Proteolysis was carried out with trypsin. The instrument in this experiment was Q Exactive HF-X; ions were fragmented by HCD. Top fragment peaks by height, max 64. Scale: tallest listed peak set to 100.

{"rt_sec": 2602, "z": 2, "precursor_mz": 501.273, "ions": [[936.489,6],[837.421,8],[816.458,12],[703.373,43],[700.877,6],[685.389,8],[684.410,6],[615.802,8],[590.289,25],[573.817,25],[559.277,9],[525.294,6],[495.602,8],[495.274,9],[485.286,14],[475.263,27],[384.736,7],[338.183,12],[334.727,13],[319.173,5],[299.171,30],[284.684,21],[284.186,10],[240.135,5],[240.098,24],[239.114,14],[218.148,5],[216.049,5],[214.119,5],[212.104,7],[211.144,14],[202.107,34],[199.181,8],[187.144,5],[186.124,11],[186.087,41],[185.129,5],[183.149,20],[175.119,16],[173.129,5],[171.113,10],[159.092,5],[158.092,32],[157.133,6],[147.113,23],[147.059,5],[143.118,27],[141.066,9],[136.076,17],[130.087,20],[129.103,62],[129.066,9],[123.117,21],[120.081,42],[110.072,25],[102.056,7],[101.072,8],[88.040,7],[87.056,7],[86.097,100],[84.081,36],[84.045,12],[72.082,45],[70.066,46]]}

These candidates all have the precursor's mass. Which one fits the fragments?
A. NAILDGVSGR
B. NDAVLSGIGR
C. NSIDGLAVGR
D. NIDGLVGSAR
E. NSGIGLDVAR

(A)
Matching the b and y ions to the spectrum gives 8 for A, 1 for B, 1 for C, 1 for D and 1 for E.

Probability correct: 0.99
Annotated peaks: 72.082 -> imm(V) | 86.097 -> imm(L/I) | 87.056 -> a1 | 88.040 -> imm(D) | 158.092 -> a2 | 175.119 -> y1 | 186.087 -> b2 | 299.171 -> b3 | 319.173 -> y3 | 475.263 -> y5 | 590.289 -> y6 | 703.373 -> y7 | 816.458 -> y8